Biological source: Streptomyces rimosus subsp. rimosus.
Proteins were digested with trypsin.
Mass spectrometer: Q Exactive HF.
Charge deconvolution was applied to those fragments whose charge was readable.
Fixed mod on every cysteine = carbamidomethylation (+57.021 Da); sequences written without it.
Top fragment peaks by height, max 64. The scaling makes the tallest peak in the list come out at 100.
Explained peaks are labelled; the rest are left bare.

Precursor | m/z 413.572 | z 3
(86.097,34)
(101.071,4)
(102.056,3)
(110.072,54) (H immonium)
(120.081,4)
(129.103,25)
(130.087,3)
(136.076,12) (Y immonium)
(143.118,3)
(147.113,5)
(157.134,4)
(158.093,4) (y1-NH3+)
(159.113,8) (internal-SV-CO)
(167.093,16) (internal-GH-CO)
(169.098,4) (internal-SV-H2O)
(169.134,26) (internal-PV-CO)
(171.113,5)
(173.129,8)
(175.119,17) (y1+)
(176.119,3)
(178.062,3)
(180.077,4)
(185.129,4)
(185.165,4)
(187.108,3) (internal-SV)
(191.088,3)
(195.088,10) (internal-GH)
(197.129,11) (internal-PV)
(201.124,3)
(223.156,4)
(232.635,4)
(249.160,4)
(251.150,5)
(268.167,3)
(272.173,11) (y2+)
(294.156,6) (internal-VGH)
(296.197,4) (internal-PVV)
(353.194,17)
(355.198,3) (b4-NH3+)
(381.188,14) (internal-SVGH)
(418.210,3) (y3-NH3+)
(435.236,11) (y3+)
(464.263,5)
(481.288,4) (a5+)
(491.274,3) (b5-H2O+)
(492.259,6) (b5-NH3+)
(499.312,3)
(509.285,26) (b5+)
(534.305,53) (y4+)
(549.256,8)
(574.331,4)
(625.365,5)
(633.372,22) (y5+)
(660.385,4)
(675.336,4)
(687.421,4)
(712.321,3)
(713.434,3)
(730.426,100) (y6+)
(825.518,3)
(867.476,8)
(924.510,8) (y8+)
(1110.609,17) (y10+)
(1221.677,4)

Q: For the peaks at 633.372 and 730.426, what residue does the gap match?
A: The residue matching the gap of 97.054 is proline (P), residue mass 97.053.

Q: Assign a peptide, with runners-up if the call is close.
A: KSVGHPVVYPR
Confidence: confident, 99%

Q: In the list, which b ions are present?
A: b5.

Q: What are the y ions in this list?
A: y1, y2, y3, y4, y5, y6, y8 and y10.

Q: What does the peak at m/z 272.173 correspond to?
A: m/z 272.173 is due to y2+, that is, the last 2 residues (PR), charge 1+.

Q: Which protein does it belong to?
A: Citrate synthase (gltA2, A0ABY3Z882), residues 183 to 193.